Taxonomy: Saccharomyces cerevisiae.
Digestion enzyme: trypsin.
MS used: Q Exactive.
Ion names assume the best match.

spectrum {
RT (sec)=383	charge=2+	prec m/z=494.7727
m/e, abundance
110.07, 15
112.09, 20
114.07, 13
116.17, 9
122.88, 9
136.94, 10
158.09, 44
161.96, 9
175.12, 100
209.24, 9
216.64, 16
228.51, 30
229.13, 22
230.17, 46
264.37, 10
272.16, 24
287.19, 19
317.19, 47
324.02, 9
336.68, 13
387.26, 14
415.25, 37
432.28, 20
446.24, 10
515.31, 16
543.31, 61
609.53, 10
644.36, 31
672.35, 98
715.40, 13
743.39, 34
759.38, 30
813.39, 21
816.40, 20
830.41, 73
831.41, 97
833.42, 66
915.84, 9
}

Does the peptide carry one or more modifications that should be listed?
Yes, this peptide has a TMT 6/10/11-plex tag on the N-terminus.

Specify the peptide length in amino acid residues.
A total of 7 residues.

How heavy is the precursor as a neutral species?
Result 987.531 Da; calc: (m/z − 1.00728) × 2.

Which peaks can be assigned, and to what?
- 175.12: y1 +R
- 317.19: y3 +AA
- 446.24: y4 +E
- 287.19: b1 +(+229.16)-G
- 415.25: b2 +Q
- 543.31: b3 +Q
- 672.35: b4 +E
- 743.39: b5 +A
- 158.09: y1-NH3
- 229.13: y2-NH3
- 387.26: a2
- 515.31: a3
- 644.36: a4
- 715.40: a5
- 112.09: R-NH3 immonium
- 230.17: cleaved tag

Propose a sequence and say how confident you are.
(+229.16)-GQQEAAR
Estimated confidence: confident

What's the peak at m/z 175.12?
The peak at m/z 175.12 comes from y1, that is, the last residue (R), charge 1+.

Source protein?
Phosphoglycerate mutase 1 (GPM1, P00950), residues 32 to 38.